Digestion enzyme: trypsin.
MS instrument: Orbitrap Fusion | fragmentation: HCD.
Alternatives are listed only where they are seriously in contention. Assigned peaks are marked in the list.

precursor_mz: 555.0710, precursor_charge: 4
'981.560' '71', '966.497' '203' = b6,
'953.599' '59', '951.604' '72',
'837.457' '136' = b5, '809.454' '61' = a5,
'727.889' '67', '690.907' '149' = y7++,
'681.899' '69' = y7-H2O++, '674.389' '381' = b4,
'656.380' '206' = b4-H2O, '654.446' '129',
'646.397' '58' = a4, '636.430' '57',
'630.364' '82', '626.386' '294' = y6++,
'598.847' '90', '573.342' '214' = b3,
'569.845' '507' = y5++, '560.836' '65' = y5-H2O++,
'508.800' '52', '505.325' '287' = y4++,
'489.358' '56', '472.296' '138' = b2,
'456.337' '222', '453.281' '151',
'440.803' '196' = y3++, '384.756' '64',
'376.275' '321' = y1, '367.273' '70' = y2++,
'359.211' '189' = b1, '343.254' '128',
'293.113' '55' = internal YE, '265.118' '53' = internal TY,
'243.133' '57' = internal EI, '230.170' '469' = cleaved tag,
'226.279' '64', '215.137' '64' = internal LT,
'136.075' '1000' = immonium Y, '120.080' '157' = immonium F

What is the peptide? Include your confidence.
(tmt)-ELTTYEIEEFK(tmt)K(tmt) - 99%